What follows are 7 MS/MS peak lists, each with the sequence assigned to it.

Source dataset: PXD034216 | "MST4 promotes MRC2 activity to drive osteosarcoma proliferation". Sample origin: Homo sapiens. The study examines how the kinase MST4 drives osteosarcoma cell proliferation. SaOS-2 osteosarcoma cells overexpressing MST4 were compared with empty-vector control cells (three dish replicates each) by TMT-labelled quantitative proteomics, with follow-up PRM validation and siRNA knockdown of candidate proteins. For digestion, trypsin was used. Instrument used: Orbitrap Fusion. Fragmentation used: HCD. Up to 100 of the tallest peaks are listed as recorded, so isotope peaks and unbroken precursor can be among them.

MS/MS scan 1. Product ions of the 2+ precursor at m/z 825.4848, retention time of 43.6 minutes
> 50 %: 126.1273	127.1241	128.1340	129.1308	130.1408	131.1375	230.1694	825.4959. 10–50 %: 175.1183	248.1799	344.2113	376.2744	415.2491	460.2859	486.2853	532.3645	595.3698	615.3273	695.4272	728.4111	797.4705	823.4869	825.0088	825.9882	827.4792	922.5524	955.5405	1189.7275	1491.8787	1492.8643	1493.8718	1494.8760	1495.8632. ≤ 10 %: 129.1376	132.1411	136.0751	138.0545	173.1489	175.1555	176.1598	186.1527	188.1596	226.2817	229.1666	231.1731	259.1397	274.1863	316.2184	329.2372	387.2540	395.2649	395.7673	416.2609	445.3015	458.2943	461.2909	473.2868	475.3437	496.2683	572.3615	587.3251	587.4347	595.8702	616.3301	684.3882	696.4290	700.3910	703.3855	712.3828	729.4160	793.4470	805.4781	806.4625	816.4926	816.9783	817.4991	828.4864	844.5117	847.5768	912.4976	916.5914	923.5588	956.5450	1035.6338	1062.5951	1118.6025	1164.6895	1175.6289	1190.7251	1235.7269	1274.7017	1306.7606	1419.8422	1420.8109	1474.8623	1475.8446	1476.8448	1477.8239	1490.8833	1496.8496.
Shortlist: {"(tmt)-NAAEIVQYGVK(tmt)": "99%"}
Mass error: -0.2 ppm; Backbone bonds with an ion: 10 of 10; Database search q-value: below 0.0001; Stretches of unproven order: none
Peak identities: 128.1340 reporter ion, 126.1273 reporter ion, 127.1241 reporter ion, 130.1408 reporter ion, 129.1308 reporter ion, 131.1375 reporter ion, 230.1694 whole tag, 615.3273 b4, 376.2744 y1, 728.4111 b5, 827.4792 b6, 344.2113 b1, 532.3645 y3, 695.4272 y4, 955.5405 b7, 415.2491 b2, 486.2853 b3, 922.5524 y6, 823.4869 y5, 387.2540 a2, 136.0751 Y immonium, 729.4160 b5 13C, 806.4625 y5-NH3, 1175.6289 b9, 816.9783 prec-NH3++, 1035.6338 y7, 616.3301 b4 13C, 129.1376 reporter ion, 1235.7269 y9, 1164.6895 y8, 475.3437 y2, 828.4864 b6 13C, 316.2184 a1, 1118.6025 b8, 231.1731 whole tag 13C, 956.5450 b7 13C, 923.5588 y6 13C, 458.2943 a3, 696.4290 y4 13C, 1306.7606 y10, 1274.7017 b10, 132.1411 reporter ion 13C

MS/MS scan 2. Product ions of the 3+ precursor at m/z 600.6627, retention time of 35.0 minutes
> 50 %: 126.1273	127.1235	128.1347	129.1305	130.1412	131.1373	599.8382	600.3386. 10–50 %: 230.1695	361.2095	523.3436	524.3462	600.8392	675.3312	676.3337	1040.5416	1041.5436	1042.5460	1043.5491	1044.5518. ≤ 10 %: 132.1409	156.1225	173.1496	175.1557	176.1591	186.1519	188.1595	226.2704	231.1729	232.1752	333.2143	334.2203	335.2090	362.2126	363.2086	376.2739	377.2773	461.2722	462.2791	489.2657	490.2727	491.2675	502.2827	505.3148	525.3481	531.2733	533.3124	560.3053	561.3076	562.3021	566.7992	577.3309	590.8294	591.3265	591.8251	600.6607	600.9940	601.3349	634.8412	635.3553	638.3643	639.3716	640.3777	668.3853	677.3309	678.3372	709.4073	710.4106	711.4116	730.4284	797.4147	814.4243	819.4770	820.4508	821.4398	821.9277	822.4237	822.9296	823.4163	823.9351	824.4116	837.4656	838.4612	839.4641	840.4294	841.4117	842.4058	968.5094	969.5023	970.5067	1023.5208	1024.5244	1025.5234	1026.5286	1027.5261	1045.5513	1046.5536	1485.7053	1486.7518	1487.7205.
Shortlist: {"(tmt)-WDK(tmt)DEYEK(tmt)": "90%"}
Mass error: -2.6 ppm; Backbone bonds with an ion: 5 of 7; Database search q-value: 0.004; Stretches of unproven order: W1-D2, K3-D4
Peak identities: 126.1273 reporter ion, 130.1412 reporter ion, 128.1347 reporter ion, 127.1235 reporter ion, 129.1305 reporter ion, 131.1373 reporter ion, 230.1695 whole tag, 231.1729 whole tag 13C, 376.2739 y1, 600.9940 prec+++ 13C, 132.1409 reporter ion 13C, 600.6607 prec+++, 377.2773 y1 13C, 502.2827 b4++, 635.3553 y6++, 566.7992 b5++, 797.4147 y4, 232.1752 whole tag 13C2, 531.2733 b2, 668.3853 y3, 505.3148 y2

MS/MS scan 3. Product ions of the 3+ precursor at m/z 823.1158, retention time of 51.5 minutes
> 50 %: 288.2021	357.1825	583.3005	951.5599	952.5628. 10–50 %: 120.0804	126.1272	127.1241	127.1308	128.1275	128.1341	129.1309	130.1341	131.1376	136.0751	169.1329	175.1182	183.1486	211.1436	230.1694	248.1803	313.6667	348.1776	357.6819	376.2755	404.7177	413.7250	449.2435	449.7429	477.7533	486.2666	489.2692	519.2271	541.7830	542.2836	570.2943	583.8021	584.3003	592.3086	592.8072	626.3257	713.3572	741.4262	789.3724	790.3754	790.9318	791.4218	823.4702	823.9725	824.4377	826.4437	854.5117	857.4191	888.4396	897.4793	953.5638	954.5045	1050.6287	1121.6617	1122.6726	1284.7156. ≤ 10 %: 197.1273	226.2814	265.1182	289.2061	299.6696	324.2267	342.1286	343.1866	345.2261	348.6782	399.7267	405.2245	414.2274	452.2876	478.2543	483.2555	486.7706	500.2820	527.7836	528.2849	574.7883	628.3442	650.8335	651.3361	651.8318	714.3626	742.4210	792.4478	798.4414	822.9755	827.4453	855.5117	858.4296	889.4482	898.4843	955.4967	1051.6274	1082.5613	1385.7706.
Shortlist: {"(tmt)-MQHSLAGQTYAVPLIQPDLR": "99%"}
Mass error: -0.0 ppm; Backbone bonds with an ion: 17 of 19; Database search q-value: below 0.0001; Stretches of unproven order: M1-Q2, P17-D18
Peak identities: 951.5599 y8, 288.2021 y2, 583.3005 b9-H2O++, 952.5628 y8 13C, 357.1825 b4++, 230.1694 whole tag, 130.1341 reporter ion, 583.8021 b9-H2O++ 13C, 127.1308 reporter ion, 128.1341 reporter ion, 131.1376 reporter ion, 129.1309 reporter ion, 541.7830 b8++, 128.1275 reporter ion, 126.1272 reporter ion, 175.1182 y1, 127.1241 reporter ion, 449.2435 b6++, 136.0751 Y immonium, 477.7533 b7++, 211.1436 internal PL, 183.1486 internal PL-CO, 713.3572 b4, 592.3086 b9++, 413.7250 b5++, 826.4437 b5, 348.1776 b4-H2O++, 1121.6617 y10, 542.2836 b8++ 13C, 626.3257 b3, 897.4793 b6, 1050.6287 y9, 741.4262 y6, 489.2692 b2, 954.5045 b7, 357.6819 b4++ 13C, 449.7429 b6++ 13C, 592.8072 b9++ 13C, 953.5638 y8 13C2, 404.7177 b5-H2O++, 854.5117 y7, 1284.7156 y11, 313.6667 b3++, 584.3003 b9-H2O++ 13C2, 169.1329 internal VP-CO, 1122.6726 y10 13C, 1082.5613 b8, 500.2820 y4, 478.2543 b7++ 13C, 452.2876 internal PLIQ, 348.6782 b4-H2O++ 13C, 414.2274 b5++ 13C, 483.2555 y4-NH3, 1051.6274 y9 13C, 324.2267 internal PLI, 289.2061 y2 13C, 265.1182 internal TY, 628.3442 y5, 197.1273 internal VP, 827.4453 b5 13C, 714.3626 b4 13C, 898.4843 b6 13C, 855.5117 y7 13C, 1385.7706 y12

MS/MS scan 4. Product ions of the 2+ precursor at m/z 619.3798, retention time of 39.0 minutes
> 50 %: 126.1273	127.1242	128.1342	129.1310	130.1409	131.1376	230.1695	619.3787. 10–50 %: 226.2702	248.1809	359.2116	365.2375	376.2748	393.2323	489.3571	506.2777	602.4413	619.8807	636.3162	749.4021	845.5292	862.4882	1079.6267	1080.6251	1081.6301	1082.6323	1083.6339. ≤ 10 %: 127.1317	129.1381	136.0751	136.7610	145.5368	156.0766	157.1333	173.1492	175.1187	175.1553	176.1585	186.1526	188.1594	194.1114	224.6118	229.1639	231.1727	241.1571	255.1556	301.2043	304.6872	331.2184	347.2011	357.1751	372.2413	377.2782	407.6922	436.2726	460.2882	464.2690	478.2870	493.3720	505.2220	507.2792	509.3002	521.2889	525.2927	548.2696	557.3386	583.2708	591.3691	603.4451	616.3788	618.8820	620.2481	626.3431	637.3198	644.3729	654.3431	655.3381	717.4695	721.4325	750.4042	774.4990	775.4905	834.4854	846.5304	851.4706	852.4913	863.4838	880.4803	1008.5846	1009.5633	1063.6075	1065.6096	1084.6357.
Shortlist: {"(tmt)-YAGDIIK(tmt)": "99%"}
Mass error: -2.7 ppm; Backbone bonds with an ion: 6 of 6; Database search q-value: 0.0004; Stretches of unproven order: none
Peak identities: 619.3787 prec++, 129.1310 reporter ion, 130.1409 reporter ion, 127.1242 reporter ion, 126.1273 reporter ion, 128.1342 reporter ion, 230.1695 whole tag, 131.1376 reporter ion, 636.3162 b4, 619.8807 prec++ 13C, 376.2748 y1, 602.4413 y3, 393.2323 b1, 749.4021 b5, 845.5292 y6, 489.3571 y2, 365.2375 a1, 862.4882 b6, 774.4990 y5, 464.2690 b2, 637.3198 b4 13C, 136.0751 Y immonium, 521.2889 b3, 750.4042 b5 13C, 846.5304 y6 13C, 231.1727 whole tag 13C, 717.4695 y4, 129.1381 reporter ion, 603.4451 y3 13C, 436.2726 a2, 377.2782 y1 13C, 357.1751 internal AGDI, 127.1317 reporter ion, 863.4838 b6 13C, 834.4854 a6

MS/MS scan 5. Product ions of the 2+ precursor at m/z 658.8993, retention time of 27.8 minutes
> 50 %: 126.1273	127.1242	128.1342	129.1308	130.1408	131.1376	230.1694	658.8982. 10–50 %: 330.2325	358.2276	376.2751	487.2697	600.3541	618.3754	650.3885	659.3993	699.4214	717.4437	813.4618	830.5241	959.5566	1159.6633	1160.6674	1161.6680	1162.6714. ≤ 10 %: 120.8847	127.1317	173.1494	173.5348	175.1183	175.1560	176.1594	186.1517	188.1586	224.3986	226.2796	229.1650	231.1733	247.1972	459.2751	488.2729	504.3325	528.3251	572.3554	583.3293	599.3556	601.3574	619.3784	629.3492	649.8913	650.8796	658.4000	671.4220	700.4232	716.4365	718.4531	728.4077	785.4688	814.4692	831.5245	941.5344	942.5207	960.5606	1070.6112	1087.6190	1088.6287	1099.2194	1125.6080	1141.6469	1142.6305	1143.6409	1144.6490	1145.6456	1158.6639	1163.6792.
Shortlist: {"(tmt)-QELVNQK(tmt)": "99%"}
Mass error: -1.9 ppm; Backbone bonds with an ion: 6 of 6; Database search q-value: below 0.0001; Stretches of unproven order: none
Peak identities: 658.8982 prec++, 127.1242 reporter ion, 126.1273 reporter ion, 130.1408 reporter ion, 128.1342 reporter ion, 129.1308 reporter ion, 230.1694 whole tag, 131.1376 reporter ion, 659.3993 prec++ 13C, 487.2697 b2, 600.3541 b3, 618.3754 y3, 699.4214 b4, 358.2276 b1, 376.2751 y1, 717.4437 y4, 830.5241 y5, 650.3885 prec-NH3++, 813.4618 b5, 330.2325 a1, 504.3325 y2, 459.2751 a2, 601.3574 b3 13C, 572.3554 a3, 700.4232 b4 13C, 488.2729 b2 13C, 671.4220 a4, 814.4692 b5 13C, 619.3784 y3 13C, 231.1733 whole tag 13C, 649.8913 prec-H2O++, 583.3293 b3-NH3, 831.5245 y5 13C, 718.4531 y4 13C, 785.4688 a5, 127.1317 reporter ion

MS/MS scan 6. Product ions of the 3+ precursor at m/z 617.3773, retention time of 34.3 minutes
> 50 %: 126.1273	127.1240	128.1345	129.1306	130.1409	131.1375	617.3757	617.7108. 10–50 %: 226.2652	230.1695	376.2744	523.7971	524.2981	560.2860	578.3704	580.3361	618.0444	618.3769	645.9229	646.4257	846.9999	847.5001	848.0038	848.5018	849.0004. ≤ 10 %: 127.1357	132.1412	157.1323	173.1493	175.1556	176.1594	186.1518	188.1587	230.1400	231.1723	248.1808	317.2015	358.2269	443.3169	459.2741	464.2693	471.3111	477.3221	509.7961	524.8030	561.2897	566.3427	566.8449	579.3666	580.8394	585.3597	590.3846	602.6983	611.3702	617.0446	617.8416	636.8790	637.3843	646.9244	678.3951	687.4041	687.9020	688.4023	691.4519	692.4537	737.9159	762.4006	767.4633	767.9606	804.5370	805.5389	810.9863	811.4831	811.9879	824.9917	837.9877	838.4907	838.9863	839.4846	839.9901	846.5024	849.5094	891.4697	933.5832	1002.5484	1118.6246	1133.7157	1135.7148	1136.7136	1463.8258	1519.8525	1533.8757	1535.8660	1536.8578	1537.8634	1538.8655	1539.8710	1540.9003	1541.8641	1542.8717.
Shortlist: {"(tmt)-SGADK(tmt)EILTTK(tmt)": "99%"}
Mass error: -1.5 ppm; Backbone bonds with an ion: 8 of 10; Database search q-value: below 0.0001; Stretches of unproven order: G2-D4
Peak identities: 617.3757 prec+++, 126.1273 reporter ion, 130.1409 reporter ion, 127.1240 reporter ion, 617.7108 prec+++ 13C, 131.1375 reporter ion, 128.1345 reporter ion, 129.1306 reporter ion, 230.1695 whole tag, 618.0444 prec+++ 13C2, 523.7971 b6++, 560.2860 b4, 618.3769 prec+++ 13C3, 645.9229 y7++, 578.3704 y3, 376.2744 y1, 524.2981 b6++ 13C, 580.3361 b7++, 646.4257 y7++ 13C, 691.4519 y4, 477.3221 y2, 636.8790 b8++, 561.2897 b4 13C, 580.8394 b7++ 13C, 637.3843 b8++ 13C, 687.9020 b9++ 13C, 646.9244 y7++ 13C2, 687.4041 b9++, 767.4633 y10++, 317.2015 b1, 231.1723 whole tag 13C, 692.4537 y4 13C, 804.5370 y5, 459.2741 b5++, 132.1412 reporter ion 13C, 611.3702 prec-H2O+++, 805.5389 y5 13C, 767.9606 y10++ 13C, 524.8030 b6++ 13C2, 678.3951 b9-H2O++, 127.1357 reporter ion, 688.4023 b9++ 13C2, 933.5832 y6

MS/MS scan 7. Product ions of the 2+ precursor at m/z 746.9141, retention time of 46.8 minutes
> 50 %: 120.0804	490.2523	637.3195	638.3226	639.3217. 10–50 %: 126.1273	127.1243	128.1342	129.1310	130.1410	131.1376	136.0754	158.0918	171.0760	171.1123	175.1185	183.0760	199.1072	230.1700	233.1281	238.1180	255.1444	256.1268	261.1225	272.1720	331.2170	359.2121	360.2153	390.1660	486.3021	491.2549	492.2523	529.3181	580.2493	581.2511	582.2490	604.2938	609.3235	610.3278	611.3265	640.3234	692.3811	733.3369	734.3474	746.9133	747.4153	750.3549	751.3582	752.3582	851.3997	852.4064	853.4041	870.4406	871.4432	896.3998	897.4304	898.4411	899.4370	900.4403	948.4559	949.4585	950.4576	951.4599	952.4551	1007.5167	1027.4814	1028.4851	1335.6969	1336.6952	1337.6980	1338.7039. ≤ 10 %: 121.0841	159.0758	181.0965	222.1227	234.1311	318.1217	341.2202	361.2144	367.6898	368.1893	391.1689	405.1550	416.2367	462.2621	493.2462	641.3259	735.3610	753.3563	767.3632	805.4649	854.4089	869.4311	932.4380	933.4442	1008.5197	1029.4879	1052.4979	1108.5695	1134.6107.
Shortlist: {"(tmt)-EGLYLSDTLPR": "99%"}
Mass error: +0.0 ppm; Backbone bonds with an ion: 9 of 10; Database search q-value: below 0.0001; Stretches of unproven order: S6-D7
Peak identities: 130.1410 reporter ion, 126.1273 reporter ion, 127.1243 reporter ion, 128.1342 reporter ion, 359.2121 b1, 129.1310 reporter ion, 175.1185 y1, 136.0754 Y immonium, 230.1700 whole tag, 131.1376 reporter ion, 746.9133 prec++, 486.3021 y4, 747.4153 prec++ 13C, 255.1444 y2-NH3, 1007.5167 b7, 692.3811 b4, 360.2153 b1 13C, 158.0918 y1-NH3, 331.2170 a1, 529.3181 b3, 272.1720 y2, 1134.6107 y10, 1008.5197 b7 13C, 1108.5695 b8, 416.2367 b2, 805.4649 b5